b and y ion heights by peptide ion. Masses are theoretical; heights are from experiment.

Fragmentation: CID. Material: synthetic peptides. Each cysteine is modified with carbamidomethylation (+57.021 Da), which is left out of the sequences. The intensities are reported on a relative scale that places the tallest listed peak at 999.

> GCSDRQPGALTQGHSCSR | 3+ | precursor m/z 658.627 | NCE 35
218.059 26 b2
255.110 17 y4^2
262.151 21 y2
305.091 10 b3
323.640 104 y5^2
352.151 61 y6^2
401.169 33 b7^2
416.180 74 y7^2
420.118 32 b4
422.182 63 y3
465.198 161 b9^2
466.704 224 y8^2
509.214 418 y4
521.740 289 b10^2
523.246 244 y9^2
572.264 384 b11^2
587.275 188 y11^2
635.802 697 y12^2
636.294 697 b12^2
646.273 999 y5
703.294 534 y6
704.278 332 b6
733.334 153 b14^2
776.850 103 b15^2
777.881 124 y14^2
801.331 102 b7
831.353 219 y7
835.395 78 y15^2
856.865 78 b16^2
858.352 220 b8
900.381 72 b17^2
929.389 313 b9
932.400 300 y8
958.926 41 y17^2
1042.474 221 b10
1045.484 53 y9
1116.521 22 y10
1143.521 72 b11
1173.543 15 y11
1271.580 39 b12
1328.601 31 b13

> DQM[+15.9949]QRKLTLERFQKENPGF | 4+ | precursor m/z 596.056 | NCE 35
166.086 1 y1
223.108 15 y2
244.093 56 b2
268.466 10 b6^3
306.160 8 b7^3
320.160 153 y3
338.148 12 b5^2
346.174 11 y6^2
377.538 11 b9^3
391.128 25 b3
402.195 48 b6^2
410.203 32 y7^2
417.875 56 y10^3
434.203 30 y4
455.570 14 y11^3
458.737 78 b7^2
472.586 38 b11^3
509.261 62 b8^2
519.187 59 b4
563.246 999 y5
565.803 116 b9^2
606.993 30 b14^3
621.679 57 y15^3
626.309 64 y10^2
630.324 44 b10^2
650.007 86 b15^3
664.366 74 y16^3
675.288 58 b5
682.852 431 y11^2
688.021 126 b16^3
691.341 37 y6
708.375 222 b11^2
713.377 384 y17^3
720.372 39 b17^3
733.375 663 y12^2
739.380 251 b18^3
781.909 44 b12^2
789.917 325 y13^2
803.383 51 b6
819.400 18 y7
845.938 37 b13^2
853.965 22 y14^2
909.986 20 b14^2
916.467 14 b7
966.468 15 y8
974.507 13 b15^2
1017.515 6 b8
1031.529 8 b16^2
1069.562 1 y17^2
1108.566 1 b18^2
1122.569 3 y9
1130.599 5 b9
1251.612 1 y10
1259.641 6 b10

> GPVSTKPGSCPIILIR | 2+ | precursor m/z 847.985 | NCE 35
254.150 6 b3
288.203 4 y2
341.182 11 b4
401.287 18 y3
406.219 23 b9^2
442.230 35 b5
486.234 1 b10^2
486.289 1 y8^2
514.371 12 y4
514.800 12 y9^2
563.326 36 y10^2
570.325 70 b6
591.303 1 b12^2
627.374 35 y11^2
627.455 35 y5
647.845 1 b13^2
667.377 6 b7
677.897 22 y12^2
704.387 6 b14^2
721.413 104 y13^2
724.399 45 b8
724.508 45 y6
760.929 1 b15^2
770.948 14 y14^2
811.431 14 b9
819.474 8 y15^2
884.539 27 y7
971.461 35 b10
971.571 35 y8
1028.592 39 y9
1068.514 1 b11
1125.645 999 y10
1181.598 8 b12
1253.740 60 y11
1294.682 18 b13
1354.787 18 y12
1407.766 8 b14
1441.820 20 y13
1520.850 17 b15
1540.888 4 y14

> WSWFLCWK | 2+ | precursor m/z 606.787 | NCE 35
274.119 230 b2
333.192 157 y2
377.191 4 y5^2
460.198 87 b3
470.231 193 y6^2
493.223 420 y3
513.747 9 y7^2
606.307 1 y4
607.266 1 b4
720.350 55 b5
753.375 638 y5
880.381 30 b6
939.455 999 y6
1026.487 203 y7
1066.460 122 b7

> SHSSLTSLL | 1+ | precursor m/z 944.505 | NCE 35
312.130 24 b3
332.218 1 y3
399.162 14 b4
433.266 5 y4
512.246 91 b5
546.350 6 y5
613.294 154 b6
633.382 15 y6
700.326 188 b7
720.414 30 y7
813.410 999 b8
857.473 8 y8